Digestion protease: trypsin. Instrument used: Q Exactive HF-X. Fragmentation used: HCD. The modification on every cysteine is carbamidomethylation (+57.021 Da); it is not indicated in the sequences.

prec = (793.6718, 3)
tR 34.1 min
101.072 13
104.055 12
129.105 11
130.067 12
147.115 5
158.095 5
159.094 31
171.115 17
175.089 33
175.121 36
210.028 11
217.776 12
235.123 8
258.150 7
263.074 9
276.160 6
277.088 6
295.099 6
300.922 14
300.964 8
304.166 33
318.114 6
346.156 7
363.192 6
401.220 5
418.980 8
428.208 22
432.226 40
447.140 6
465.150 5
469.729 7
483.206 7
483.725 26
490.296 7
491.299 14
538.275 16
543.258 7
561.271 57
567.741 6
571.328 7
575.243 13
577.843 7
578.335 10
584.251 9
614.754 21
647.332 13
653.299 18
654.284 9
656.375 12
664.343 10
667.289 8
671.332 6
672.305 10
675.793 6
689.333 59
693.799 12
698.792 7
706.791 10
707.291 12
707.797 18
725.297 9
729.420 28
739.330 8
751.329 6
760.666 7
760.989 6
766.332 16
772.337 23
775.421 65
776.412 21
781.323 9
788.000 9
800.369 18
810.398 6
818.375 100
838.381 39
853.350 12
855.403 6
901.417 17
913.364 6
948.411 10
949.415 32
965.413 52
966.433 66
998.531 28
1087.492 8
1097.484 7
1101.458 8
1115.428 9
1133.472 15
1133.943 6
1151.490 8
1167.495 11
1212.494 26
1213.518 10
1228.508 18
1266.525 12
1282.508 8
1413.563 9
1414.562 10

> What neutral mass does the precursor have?
Take the m/z, subtract 1.00728, multiply what remains by 3, and you get 2377.994 Da.

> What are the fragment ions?
- y1 +R, 175.12
- y2 +E, 304.17
- y3 +Q, 432.23
- y4 +E, 561.27
- y5 +Q, 689.33
- y6 +E, 818.38
- y7 +M(ox), 965.41
- y7 2+, 483.21
- y8 +W, 1151.49
- y9 +D, 1266.53
- y10 +M(ox), 1413.56
- y10 2+, 707.29
- b2 +IG, 171.12
- b5 +ETH, 538.28
- b6 +D, 653.30
- b9 +GGA, 838.38
- b10 +Q, 966.43
- b10 2+, 483.73
- b12 +M(ox)D, 1228.51
- b12 2+, 614.75
- b13 2+ +W, 707.80
- b14 2+ +M(ox), 781.32
- y1-NH3, 158.10
- y4-H2O, 543.26
- y5-NH3, 672.31
- y6-H2O, 800.37
- y7-CH4SO, 901.42
- y8-CH4SO, 1087.49
- y8-NH3 2+, 567.74
- b10-NH3, 949.42
- b13-H2O 2+, 698.79
- prec-CH4SO 3+, 772.34
- prec-NH3 3+, 788.00
- internal M(ox)D, 263.07
- internal M(ox)E, 277.09
- immonium Q, 101.07
- immonium M, 104.06
- immonium W, 159.09
- y10 isotope, 1414.56

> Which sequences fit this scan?
IGETHDGGAQM(ox)DWM(ox)EQEQER
Probability correct: 0.99
Lower-ranked matches: none in contention

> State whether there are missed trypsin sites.
None.